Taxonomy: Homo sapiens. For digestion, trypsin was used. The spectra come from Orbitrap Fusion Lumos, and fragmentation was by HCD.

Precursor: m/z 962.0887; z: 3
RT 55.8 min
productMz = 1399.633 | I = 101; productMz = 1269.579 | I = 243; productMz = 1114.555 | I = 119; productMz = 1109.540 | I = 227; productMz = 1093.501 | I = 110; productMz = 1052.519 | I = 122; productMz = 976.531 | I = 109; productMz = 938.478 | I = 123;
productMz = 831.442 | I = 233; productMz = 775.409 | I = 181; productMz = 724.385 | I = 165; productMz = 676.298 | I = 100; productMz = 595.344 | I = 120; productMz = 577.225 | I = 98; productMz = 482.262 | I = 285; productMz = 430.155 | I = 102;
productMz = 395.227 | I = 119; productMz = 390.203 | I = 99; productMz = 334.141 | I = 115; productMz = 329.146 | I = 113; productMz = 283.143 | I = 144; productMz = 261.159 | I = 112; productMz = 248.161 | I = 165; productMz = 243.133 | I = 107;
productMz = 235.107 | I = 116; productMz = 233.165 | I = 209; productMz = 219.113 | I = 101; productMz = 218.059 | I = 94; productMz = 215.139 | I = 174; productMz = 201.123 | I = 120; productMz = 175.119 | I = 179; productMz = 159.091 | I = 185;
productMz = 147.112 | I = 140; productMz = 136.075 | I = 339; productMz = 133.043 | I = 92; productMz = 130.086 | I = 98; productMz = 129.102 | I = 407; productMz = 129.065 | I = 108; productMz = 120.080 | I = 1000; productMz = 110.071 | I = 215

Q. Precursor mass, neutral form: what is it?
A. Neutral mass: 2883.244 Da; formula: (m/z − 1.00728) × 3.

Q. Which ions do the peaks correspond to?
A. {"Imm-F": 120.080, "y1-H2O": 129.102, "y1-NH3": 130.086, "Imm-C(cam)": 133.043, "y1": 147.112, "internal-LS": 201.123, "internal-EL-CO": 215.139, "internal-GC(cam)": 218.059, "b2": 219.113, "internal-SF": 235.107, "internal-EL": 243.133, "y2": 248.161, "internal-NDV": 329.146, "internal-FAD": 334.141, "y3": 395.227, "internal-AEND": 430.155, "y4": 482.262, "b5": 577.225, "y5": 595.344, "b6": 676.298, "y6": 724.385, "y8": 938.478, "y9": 1052.519, "y10": 1109.540, "y11": 1269.579}

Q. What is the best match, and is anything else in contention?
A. FAENDVIGC(cam)FADFEC(cam)GNDVELSFTK - confident, 99%

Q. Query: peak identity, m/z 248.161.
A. Ion: y2. m/z: 248.161. Corresponds to the last 2 residues (TK), charge 1+.

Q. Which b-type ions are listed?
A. b2, b5 and b6.

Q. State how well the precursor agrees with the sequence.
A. +2.6 ppm, based on a calculated m/z of 962.0862.